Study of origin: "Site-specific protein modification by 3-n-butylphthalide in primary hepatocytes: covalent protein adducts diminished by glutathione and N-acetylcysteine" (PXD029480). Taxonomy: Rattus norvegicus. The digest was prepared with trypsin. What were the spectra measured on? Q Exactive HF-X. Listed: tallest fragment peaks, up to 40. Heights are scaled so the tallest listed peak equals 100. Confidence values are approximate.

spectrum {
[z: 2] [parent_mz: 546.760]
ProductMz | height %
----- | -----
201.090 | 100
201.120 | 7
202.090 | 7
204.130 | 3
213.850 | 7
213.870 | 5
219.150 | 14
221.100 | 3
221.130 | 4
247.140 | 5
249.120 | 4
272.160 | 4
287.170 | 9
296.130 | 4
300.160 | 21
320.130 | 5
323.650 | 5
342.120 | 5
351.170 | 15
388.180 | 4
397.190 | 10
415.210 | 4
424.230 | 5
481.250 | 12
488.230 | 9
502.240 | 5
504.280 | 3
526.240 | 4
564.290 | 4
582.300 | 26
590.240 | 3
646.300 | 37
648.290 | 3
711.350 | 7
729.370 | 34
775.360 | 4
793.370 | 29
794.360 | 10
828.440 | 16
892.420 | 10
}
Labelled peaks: 351.17 -> y3 +M(ox)GK, 488.23 -> y4 +H, 646.30 -> y6 +TG, 323.65 -> y6++, 793.37 -> y7 +F, 397.19 -> y7++, 892.42 -> y8 +V, 201.09 -> b2 +AE, 300.16 -> b3 +V, 287.17 -> y3-CH4SO, 424.23 -> y4-CH4SO, 481.25 -> y5-CH4SO, 582.30 -> y6-CH4SO, 729.37 -> y7-CH4SO, 775.36 -> y7-H2O, 388.18 -> y7-H2O++, 828.44 -> y8-CH4SO, 502.24 -> y9-H2O++, 272.16 -> a3
Call: AEVFTGHM(ox)GK
Estimated probability: 0.98
Mods: oxidation on M8
Share of listed intensity explained: 76%
Cleavage: one end was not made by the enzyme
Residues whose order the peaks leave open: A1-E2, T5-G6, M8-K10